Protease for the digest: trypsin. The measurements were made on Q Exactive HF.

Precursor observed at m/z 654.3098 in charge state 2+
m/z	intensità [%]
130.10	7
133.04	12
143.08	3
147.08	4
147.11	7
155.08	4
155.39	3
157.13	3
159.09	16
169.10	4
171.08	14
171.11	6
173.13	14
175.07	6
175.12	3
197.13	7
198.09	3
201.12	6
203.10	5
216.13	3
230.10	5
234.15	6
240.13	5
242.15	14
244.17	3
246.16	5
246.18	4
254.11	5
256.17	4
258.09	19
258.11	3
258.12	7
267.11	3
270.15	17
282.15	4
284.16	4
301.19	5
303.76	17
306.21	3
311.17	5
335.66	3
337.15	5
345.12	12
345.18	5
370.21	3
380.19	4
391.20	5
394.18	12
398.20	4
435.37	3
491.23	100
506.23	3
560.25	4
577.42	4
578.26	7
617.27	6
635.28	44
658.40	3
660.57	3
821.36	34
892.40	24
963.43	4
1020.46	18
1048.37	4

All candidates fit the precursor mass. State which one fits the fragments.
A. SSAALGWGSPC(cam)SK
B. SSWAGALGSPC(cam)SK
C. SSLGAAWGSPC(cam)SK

SSLGAAWGSPC(cam)SK (C).

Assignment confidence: high
Ion assignments: imm. C(cam) at 133.04 | internal AA at 143.08 | a2 at 147.08 | y1 at 147.11 | imm. W at 159.09 | internal LG at 171.11 | internal SL-CO at 173.13 | b2 at 175.07 | internal SL at 201.12 | y2-H2O at 216.13 | internal PC(cam)-CO at 230.10 | y2 at 234.15 | internal LGA at 242.15 | internal PC(cam) at 258.09 | internal AW at 258.12 | b3-H2O at 270.15 | internal SPC(cam) at 345.12 | b4 at 345.18 | y3 at 394.18 | b5-H2O at 398.20 | y4 at 491.23 | y5-H2O at 560.25 | y5 at 578.26 | y6-H2O at 617.27 | y6 at 635.28 | y7 at 821.36 | y8 at 892.40 | y9 at 963.43 | y10 at 1020.46